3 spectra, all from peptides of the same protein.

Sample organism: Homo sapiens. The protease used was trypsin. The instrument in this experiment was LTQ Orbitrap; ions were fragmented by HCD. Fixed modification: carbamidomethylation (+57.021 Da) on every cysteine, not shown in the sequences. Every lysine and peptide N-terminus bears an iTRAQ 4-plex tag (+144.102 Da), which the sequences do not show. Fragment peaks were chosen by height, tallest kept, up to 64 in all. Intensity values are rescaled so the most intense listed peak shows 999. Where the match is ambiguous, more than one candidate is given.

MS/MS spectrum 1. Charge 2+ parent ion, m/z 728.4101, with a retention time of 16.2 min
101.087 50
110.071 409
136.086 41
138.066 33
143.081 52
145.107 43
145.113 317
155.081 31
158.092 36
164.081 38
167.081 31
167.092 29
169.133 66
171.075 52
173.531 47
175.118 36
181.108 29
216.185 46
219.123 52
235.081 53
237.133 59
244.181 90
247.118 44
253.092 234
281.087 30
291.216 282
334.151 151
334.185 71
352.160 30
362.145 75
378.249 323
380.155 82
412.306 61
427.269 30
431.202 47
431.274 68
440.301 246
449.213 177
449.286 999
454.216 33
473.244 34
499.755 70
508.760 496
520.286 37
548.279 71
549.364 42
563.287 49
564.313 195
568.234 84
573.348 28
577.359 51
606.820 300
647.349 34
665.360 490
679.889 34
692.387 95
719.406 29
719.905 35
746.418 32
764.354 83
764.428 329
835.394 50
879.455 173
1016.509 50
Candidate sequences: {"VPVHDVTDASK": 0.90}
Explained peaks: 449.286 = y3; 508.760 = y8++; 665.360 = y5; 110.071 = Imm-H; 764.428 = y6; 378.249 = y2; 606.820 = y10++; 291.216 = y1; 440.301 = b3; 253.092 = HD internal; 564.313 = y4; 449.213 = PVHD internal; 879.455 = y7; 692.387 = b5; 244.181 = b1; 499.755 = y8-H2O++; 431.274 = y3-H2O; 412.306 = a3; 237.133 = VH internal; 577.359 = b4; 1016.509 = y8; 216.185 = a1; 549.364 = a4; 719.905 = precursor-H2O++ iso1; 647.349 = y5-H2O; 746.418 = y6-H2O; 352.160 = VHD internal; 719.406 = precursor-H2O++

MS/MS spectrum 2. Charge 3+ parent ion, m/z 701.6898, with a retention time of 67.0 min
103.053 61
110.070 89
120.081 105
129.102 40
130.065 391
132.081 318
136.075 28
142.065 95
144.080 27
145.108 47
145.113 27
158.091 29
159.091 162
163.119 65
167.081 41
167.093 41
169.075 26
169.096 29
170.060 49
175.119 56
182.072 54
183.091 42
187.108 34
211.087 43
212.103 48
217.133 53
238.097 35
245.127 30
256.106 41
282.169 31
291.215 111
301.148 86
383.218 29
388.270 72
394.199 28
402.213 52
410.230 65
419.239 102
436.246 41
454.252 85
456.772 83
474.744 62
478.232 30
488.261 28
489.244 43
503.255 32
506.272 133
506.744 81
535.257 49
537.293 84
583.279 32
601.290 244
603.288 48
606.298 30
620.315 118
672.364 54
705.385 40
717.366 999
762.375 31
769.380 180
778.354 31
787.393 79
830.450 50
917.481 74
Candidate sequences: {"HTAM[Oxidation]VSWGGVSIPNSPFR": 0.99}
Explained peaks: 717.366 = y6; 601.290 = b4; 769.380 = b6-H2O; 159.091 = Imm-W; 506.272 = y4; 620.315 = y5; 120.081 = Imm-F; 419.239 = y3; 110.070 = Imm-H; 301.148 = b4++; 454.252 = b3; 537.293 = y10++; 506.744 = b8-H2O++; 787.393 = b6; 917.481 = y8; 175.119 = y1; 402.213 = y3-NH3; 830.450 = y7; 535.257 = b9-H2O++; 603.288 = y5-NH3; 212.103 = PN internal; 145.108 = intact tag; 489.244 = y4-NH3; 436.246 = b3-H2O; 187.108 = VS internal; 583.279 = b4-H2O; 282.169 = b1; 478.232 = b7-H2O++; 245.127 = y4-NH3++; 169.096 = VS-H2O internal; 158.091 = y1-NH3; 383.218 = b2; 488.261 = y4-H2O; 394.199 = b6++

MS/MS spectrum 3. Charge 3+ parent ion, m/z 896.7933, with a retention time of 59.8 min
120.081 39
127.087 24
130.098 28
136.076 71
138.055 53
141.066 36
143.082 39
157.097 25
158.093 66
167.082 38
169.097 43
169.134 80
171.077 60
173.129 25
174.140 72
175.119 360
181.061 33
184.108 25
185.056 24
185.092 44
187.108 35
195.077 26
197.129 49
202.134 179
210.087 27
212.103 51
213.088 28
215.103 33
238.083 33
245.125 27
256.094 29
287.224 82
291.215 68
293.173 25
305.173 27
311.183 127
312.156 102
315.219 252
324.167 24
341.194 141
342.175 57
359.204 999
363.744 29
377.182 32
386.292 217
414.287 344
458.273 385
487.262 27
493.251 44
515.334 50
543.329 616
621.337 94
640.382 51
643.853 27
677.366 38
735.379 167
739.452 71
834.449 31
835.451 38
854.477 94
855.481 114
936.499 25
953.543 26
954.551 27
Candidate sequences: {"GLVEPVDVVDNADGTQTVNYVPSR": 0.99}
Explained peaks: 359.204 = y3; 543.329 = b4; 458.273 = y4; 175.119 = y1; 414.287 = b3; 315.219 = b2; 386.292 = a3; 202.134 = b1; 735.379 = y6; 341.194 = y3-H2O; 312.156 = PVD internal; 621.337 = y5; 854.477 = b7; 287.224 = a2; 169.134 = PV-CO internal; 739.452 = b6; 136.076 = Imm-Y; 158.093 = y1-NH3; 342.175 = y3-NH3; 640.382 = b5; 515.334 = a4; 197.129 = PV internal; 185.092 = PS internal; 167.082 = PS-H2O internal; 187.108 = VD-CO internal; 215.103 = VD internal; 377.182 = VNY internal; 834.449 = y7; 954.551 = b8 iso1; 245.125 = y2-NH3; 953.543 = b8; 157.097 = PS-CO internal

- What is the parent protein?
  Filamin-A (FLNA, P21333).